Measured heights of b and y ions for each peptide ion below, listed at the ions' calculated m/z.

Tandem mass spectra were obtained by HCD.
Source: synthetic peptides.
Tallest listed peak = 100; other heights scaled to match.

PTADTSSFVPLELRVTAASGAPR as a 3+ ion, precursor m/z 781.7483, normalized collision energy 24
175.119 21 y1
199.108 52 b2
270.145 17 b3
385.172 58 b4
486.219 24 b5
549.823 34 y11(2+)
573.251 22 b6
660.284 12 b7
719.412 100 y14(2+)
768.946 48 y15(2+)
842.481 43 y16(2+)
885.997 51 y17(2+)
906.420 29 b9
929.513 86 y18(2+)
980.037 64 y19(2+)
1037.550 40 y20(2+)
1073.069 93 y21(2+)
1123.592 45 y22(2+)

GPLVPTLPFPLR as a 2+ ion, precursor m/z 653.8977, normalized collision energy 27
155.081 5 b2
175.119 1 y1
268.166 33 b3
367.234 22 b4
371.734 1 y6(2+)
385.256 1 y3
464.287 1 b5
470.784 10 y8(2+)
520.319 3 y9(2+)
532.324 1 y4
565.334 1 b6
625.387 1 y11(2+)
629.377 10 y5
678.419 2 b7
742.461 1 y6
843.509 2 y7
922.540 1 b9
940.561 100 y8
1039.630 3 y9
1132.677 1 b11
1152.714 1 y10

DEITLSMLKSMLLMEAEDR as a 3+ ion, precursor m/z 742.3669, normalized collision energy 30
175.119 25 y1
245.077 90 b2
290.146 20 y2
358.161 18 b3
375.658 2 y6(2+)
419.188 12 y3
432.200 2 y7(2+)
459.209 19 b4
490.226 50 y4
559.792 5 b10(2+)
572.293 2 b5
619.268 76 y5
659.325 2 b6
661.826 14 y11(2+)
718.368 7 y12(2+)
750.309 100 y6
783.888 7 y13(2+)
790.365 3 b7
827.404 28 y14(2+)
863.393 64 y7
883.946 20 y15(2+)
903.449 7 b8
934.470 49 y16(2+)
976.477 29 y8
991.012 22 y17(2+)
1107.517 12 y9
1118.576 17 b10
1194.549 47 y10
1249.617 13 b11
1322.644 17 y11
1362.701 13 b12
1435.728 5 y12

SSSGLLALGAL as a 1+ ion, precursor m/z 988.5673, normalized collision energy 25
132.102 1 y1
203.139 2 y2
260.160 3 y3
319.125 2 b4
373.245 6 y4
432.209 18 b5
444.282 19 y5
545.293 33 b6
557.366 15 y6
616.330 100 b7
670.450 1 y7
727.471 2 y8
729.414 81 b8
786.436 40 b9
814.503 3 y9
857.473 73 b10

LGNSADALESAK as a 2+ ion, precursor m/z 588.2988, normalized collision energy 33
147.113 25 y1
171.113 39 b2
218.150 14 y2
285.156 28 b3
305.182 49 y3
372.188 15 b4
434.225 36 y4
443.225 2 b5
446.225 2 y9(2+)
547.309 34 y5
618.346 52 y6
629.289 4 b7
733.373 100 y7
804.410 90 y8
871.416 1 b9
891.442 62 y9
1005.485 27 y10
1062.506 67 y11

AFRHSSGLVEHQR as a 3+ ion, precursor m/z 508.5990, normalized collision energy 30
175.119 42 y1
220.622 15 y3(2+)
300.156 11 b5(2+)
303.178 26 y2
334.677 31 y5(2+)
343.672 11 b6(2+)
372.183 49 b7(2+)
419.730 13 y7(2+)
428.725 65 b8(2+)
440.236 55 y3
478.259 36 b9(2+)
512.273 11 b4
542.780 17 b10(2+)
569.279 100 y4
668.347 88 y5
726.876 13 y12(2+)
743.358 44 b7
838.453 23 y7
856.442 42 b8
955.511 13 b9

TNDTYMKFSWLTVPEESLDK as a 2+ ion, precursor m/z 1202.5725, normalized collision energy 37
147.113 11 y1
216.098 10 b2
262.140 15 y2
331.125 15 b3
375.224 7 y3
432.173 11 b4
462.256 22 y4
591.298 20 y5
595.236 8 b5
720.341 9 y6
817.394 100 y7
854.371 7 b7
916.462 8 y8
1017.510 11 y9

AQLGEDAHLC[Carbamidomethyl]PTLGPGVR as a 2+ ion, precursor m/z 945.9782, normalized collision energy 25
175.119 12 y1
200.103 21 b2
313.187 5 b3
428.262 14 y4
485.283 36 y5
499.251 3 b5
598.367 4 y6
603.824 10 y11(2+)
614.278 14 b6
639.343 12 y12(2+)
685.315 11 b7
696.856 13 y13(2+)
761.378 14 y14(2+)
789.888 31 y15(2+)
796.468 86 y8
822.374 48 b8
846.430 86 y16(2+)
910.460 5 y17(2+)
935.458 60 b9
956.498 100 y9
1069.582 63 y10
1095.489 60 b10
1206.641 58 y11
1277.678 27 y12
1392.705 18 y13
1406.673 18 b13
1463.695 12 b14
1578.769 19 y15
1691.853 11 y16
1716.837 5 b17

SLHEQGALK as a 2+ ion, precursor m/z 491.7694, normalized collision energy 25
147.113 14 y1
201.123 6 b2
260.197 2 y2
338.182 8 b3
391.711 100 y7(2+)
448.253 3 y8(2+)
467.225 3 b4
516.314 3 y5
645.357 17 y6
723.342 8 b7
782.416 22 y7
836.426 9 b8

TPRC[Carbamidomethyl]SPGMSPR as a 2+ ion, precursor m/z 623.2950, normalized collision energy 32
175.119 48 y1
272.172 37 y2
355.209 28 b3
359.204 14 y3
524.245 68 y9(2+)
572.771 100 y10(2+)
602.271 54 b5
644.318 56 y6
731.350 62 y7
756.346 14 b7
887.386 39 b8
891.381 92 y8
974.418 82 b9

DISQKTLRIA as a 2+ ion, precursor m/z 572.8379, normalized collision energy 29
203.139 3 y2
229.118 31 b2
316.150 8 b3
351.237 4 y6(2+)
359.240 10 y3
415.266 7 y7(2+)
444.209 4 b4
458.782 100 y8(2+)
471.772 32 b8(2+)
472.324 10 y4
515.324 37 y9(2+)
528.314 15 b9(2+)
673.352 3 b6
701.467 40 y6
786.436 1 b7
829.525 14 y7
916.557 38 y8
942.537 1 b8

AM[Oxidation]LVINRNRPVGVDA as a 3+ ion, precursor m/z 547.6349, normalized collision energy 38
205.082 16 y2
219.080 16 b2
332.164 4 b3
549.294 3 y10(2+)
557.293 4 y6
605.836 19 y11(2+)
655.370 34 y12(2+)
669.377 4 b12(2+)
711.912 100 y13(2+)
776.425 3 b14(2+)
785.430 4 y14(2+)

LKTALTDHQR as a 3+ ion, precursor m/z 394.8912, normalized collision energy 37
175.119 82 y1
220.622 14 y3(2+)
242.186 5 b2
278.135 7 y4(2+)
303.178 24 y2
328.659 11 y5(2+)
385.201 12 y6(2+)
420.720 8 y7(2+)
440.236 100 y3
555.263 28 y4
656.311 76 y5
769.395 36 y6
840.432 14 y7
941.480 11 y8

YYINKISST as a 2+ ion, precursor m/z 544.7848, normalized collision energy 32
120.066 33 y1
207.098 22 y2
294.130 4 y3
327.134 100 b2
381.721 3 y7(2+)
407.214 3 y4
440.218 7 b3
463.253 2 y8(2+)
535.309 33 y5
554.261 5 b4
649.352 70 y6
682.356 3 b5
762.436 86 y7
795.440 10 b6
882.472 5 b7
925.499 17 y8
969.504 2 b8